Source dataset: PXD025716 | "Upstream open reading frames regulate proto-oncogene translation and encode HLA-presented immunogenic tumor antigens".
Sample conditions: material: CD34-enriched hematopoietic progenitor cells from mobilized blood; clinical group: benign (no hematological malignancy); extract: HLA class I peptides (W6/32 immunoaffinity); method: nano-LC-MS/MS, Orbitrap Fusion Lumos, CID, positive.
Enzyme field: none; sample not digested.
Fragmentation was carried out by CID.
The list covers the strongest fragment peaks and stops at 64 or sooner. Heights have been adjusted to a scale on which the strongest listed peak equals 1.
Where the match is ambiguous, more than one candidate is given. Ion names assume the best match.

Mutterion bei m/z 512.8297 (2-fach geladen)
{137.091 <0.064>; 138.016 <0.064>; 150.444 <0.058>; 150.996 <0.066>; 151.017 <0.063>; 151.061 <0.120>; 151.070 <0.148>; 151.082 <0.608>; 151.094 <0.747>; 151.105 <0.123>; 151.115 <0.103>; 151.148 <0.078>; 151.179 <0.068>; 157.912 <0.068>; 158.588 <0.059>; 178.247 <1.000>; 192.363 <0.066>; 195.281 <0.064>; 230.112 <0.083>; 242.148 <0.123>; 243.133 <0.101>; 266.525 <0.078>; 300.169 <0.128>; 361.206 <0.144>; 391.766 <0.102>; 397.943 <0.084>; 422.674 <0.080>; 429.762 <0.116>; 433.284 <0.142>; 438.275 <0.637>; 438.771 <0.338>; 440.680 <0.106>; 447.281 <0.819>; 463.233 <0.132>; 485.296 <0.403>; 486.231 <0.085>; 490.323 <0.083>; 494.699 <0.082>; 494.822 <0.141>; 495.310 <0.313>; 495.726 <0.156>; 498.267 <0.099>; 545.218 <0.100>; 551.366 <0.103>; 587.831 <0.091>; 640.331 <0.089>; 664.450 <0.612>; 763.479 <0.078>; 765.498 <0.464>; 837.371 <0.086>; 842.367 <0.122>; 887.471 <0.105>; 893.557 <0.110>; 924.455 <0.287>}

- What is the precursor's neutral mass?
  1023.645 Da, obtained as 2 × (m/z − 1.00728).

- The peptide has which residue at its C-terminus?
  Leucine or isoleucine, i.e. L/I.

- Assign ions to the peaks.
  y3 +TQL = 361.21, b5 = 551.37, b6 +L = 664.45, b7 +T = 765.50, b8 +Q = 893.56, b8^2+ = 447.28, y2-18 = 242.15, y2-17 = 243.13, b8-17^2+ = 438.77

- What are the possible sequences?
  LPRALLTQL
Probability: 0.99
Close rivals: none

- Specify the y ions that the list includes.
  y3.